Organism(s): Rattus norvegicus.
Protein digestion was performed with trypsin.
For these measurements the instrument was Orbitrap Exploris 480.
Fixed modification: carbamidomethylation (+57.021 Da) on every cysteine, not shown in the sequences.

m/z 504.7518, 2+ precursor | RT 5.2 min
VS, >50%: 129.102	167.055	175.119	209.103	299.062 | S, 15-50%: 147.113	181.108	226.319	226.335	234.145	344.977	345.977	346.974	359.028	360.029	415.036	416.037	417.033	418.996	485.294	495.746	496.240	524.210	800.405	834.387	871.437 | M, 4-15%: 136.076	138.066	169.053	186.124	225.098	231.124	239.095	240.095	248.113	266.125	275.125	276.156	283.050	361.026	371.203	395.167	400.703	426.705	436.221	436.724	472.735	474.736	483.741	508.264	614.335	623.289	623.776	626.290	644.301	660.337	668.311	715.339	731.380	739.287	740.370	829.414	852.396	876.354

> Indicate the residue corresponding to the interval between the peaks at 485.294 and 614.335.
Spacing 129.041 -> glutamate (E), residue mass 129.043.

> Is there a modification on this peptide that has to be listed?
No, none to report.

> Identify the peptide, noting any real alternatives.
HAGEEPGRR
Match probability: 99%

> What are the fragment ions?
{"y1": 175.12, "a2": 181.11, "b2": 209.10, "b3-H2O": 248.11, "b3": 266.13, "b4": 395.17, "y7(2+)": 400.70, "y8(2+)": 436.22, "y8(2+) isotope": 436.72, "y4": 485.29, "p-H2O(2+)": 495.75, "p-NH3(2+)": 496.24, "b5": 524.21, "y5": 614.34, "y7": 800.41, "b8": 834.39, "y8": 871.44}

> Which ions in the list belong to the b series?
b2, b3, b4, b5 and b8.

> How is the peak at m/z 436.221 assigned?
The ion y8(2+) gives the peak at m/z 436.221; it corresponds to the last 8 residues (AGEEPGRR), charge 2+.

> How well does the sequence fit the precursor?
From the calculated m/z, 504.7521, an error of -0.6 ppm follows.